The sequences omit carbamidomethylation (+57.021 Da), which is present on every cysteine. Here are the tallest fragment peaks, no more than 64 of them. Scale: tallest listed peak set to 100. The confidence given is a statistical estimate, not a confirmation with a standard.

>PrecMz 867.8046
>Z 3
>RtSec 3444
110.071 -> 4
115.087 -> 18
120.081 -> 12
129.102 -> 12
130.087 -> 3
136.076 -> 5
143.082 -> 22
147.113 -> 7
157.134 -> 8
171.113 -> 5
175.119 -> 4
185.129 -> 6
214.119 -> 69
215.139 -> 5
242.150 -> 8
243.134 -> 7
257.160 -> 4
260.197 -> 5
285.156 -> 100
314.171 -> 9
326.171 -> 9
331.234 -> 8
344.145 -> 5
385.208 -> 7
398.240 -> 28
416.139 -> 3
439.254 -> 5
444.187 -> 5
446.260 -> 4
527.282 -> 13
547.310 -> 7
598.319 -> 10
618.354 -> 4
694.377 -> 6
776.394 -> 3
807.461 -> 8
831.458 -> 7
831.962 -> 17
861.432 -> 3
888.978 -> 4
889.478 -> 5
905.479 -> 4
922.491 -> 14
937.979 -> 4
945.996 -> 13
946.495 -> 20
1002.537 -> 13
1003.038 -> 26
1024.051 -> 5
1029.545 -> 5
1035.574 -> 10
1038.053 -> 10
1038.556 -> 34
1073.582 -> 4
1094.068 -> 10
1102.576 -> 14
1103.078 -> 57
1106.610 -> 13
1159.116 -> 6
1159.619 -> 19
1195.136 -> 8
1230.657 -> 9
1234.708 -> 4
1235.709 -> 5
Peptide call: [Carbamyl]-VAAIEALNDGELQKAIDLFTDAIK
Match confidence: 99%
Calculated mass: 2600.3697 Da
Precursor error: +8.5 ppm
Order not shown by the fragments: G10-Q13
Peak labels: y1 (147.113), y2 (260.197), y3 (331.234), y4 (446.260), y5 (547.310), y6 (694.377), y7 (807.461), y8 (922.491), y9 (1035.574), y10 (1106.610), y11 (1234.708), y15++ (831.458), y16++ (888.978), y17++ (945.996), y18++ (1002.537), y19++ (1038.053), y20++ (1102.576), y21++ (1159.116), b1 (143.082), b2 (214.119), b3 (285.156), b4 (398.240), b5 (527.282), b6 (598.319), y1-H2O (129.102), y1-NH3 (130.087), y19-NH3++ (1029.545), y20-NH3++ (1094.068), a1 (115.087), a3 (257.160), internal AI-CO (157.134), internal AI (185.129), internal IE-CO (215.139), internal LQ (242.150), internal IE (243.134), internal AIE (314.171), internal AAIE (385.208), internal NDGE (416.139), Imm-F (120.081), y16++ M+1 (889.478), y17++ M+1 (946.495), y18++ M+1 (1003.038), y11 M+1 (1235.709)

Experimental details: Sample from Homo sapiens. Conditions of this sample: clinical group: histologically normal; time: fetal; material: ovary; extract: basic reversed-phase peptide fractionation; method: basic reversed-phase fractionation, LTQ Orbitrap Velos; fraction: 02. Digested with trypsin. The fragmentation method was HCD.